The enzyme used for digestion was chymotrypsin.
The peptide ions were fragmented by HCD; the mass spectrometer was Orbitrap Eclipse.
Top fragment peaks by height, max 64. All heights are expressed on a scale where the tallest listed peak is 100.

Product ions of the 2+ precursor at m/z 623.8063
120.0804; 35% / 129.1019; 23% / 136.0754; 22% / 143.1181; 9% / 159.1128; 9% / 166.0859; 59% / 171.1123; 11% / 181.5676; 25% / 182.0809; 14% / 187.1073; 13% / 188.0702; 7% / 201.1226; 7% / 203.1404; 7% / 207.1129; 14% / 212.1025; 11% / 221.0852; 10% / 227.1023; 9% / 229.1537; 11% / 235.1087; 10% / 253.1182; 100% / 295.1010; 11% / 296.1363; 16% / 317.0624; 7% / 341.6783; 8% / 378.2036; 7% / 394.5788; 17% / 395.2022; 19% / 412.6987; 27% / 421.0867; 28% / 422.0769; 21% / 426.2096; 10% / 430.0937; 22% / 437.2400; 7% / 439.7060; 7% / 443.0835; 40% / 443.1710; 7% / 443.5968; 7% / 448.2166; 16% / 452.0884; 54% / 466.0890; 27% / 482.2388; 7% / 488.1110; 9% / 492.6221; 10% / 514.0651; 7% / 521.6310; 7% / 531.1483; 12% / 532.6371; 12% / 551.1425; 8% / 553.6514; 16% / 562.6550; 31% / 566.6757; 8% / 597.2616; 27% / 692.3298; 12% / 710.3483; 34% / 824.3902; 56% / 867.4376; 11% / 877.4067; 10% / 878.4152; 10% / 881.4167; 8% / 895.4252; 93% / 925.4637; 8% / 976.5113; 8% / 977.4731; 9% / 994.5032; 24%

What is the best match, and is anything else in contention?
TGHVSDINAVSF 99%

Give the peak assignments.
immonium F 120.08 | int(AV-CO) 143.12 | int(VS-CO) 159.11 | y1 166.09 | int(AV) 171.11 | int(VS) 187.11 | y2-H2O 235.11 | y2 253.12 | b3 296.14 | b4 395.20 | b8²⁺ 412.70 | b9-NH3²⁺ 439.71 | b9²⁺ 448.22 | b5 482.24 | b6 597.26 | b7-H2O 692.33 | b7 710.35 | b8 824.39 | a9 867.44 | b9-H2O 877.41 | b9-H2O isotope 878.42 | b9 895.43 | b10-NH3 977.47 | b10 994.50

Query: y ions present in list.
y1 and y2.

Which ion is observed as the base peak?
At m/z 253.1182: y2, corresponding to the last 2 residues (SF), charge 1+.

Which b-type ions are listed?
b3, b4, b5, b6, b7, b8, b9 and b10.